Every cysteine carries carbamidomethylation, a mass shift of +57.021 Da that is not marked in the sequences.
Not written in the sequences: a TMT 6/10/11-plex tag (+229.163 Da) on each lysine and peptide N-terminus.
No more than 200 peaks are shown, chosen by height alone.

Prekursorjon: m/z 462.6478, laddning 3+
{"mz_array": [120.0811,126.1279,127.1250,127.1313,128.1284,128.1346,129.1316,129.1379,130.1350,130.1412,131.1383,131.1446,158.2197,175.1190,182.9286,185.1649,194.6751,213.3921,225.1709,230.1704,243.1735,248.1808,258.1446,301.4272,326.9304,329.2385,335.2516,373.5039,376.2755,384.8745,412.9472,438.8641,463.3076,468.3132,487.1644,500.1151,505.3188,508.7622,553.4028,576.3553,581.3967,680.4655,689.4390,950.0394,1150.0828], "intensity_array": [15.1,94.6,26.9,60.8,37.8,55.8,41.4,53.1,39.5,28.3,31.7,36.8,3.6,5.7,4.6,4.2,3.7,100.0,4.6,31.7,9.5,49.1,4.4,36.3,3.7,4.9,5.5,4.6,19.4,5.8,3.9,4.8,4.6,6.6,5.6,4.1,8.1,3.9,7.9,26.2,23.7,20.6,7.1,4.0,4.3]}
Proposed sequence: VRLVIAEK (prob. 95%)
Modifications: only the fixed ones
Molecular formula: C58[13C]8H118N14[15N]2O15
Order not fixed by the main ion series: L3-V4
Fragment ions: reporter ion at 126.13, reporter ion at 127.13, reporter ion at 127.13, reporter ion at 128.13, reporter ion at 128.13, reporter ion at 129.13, reporter ion at 129.14, reporter ion at 130.14, reporter ion at 130.14, reporter ion at 131.14, reporter ion at 131.14, intact tag at 230.17, b2++ at 243.17, b1+ at 329.24, y1+ at 376.28, b2-NH3+ at 468.31, y2+ at 505.32, y3+ at 576.36, b3-NH3+ at 581.40, b4-NH3+ at 680.47, y4+ at 689.44

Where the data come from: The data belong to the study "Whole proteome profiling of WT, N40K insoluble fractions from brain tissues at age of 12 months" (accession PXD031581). Biological source: Mus musculus. Peptides were generated by digestion with trypsin. Tandem mass spectra were obtained on Q Exactive HF by means of HCD fragmentation.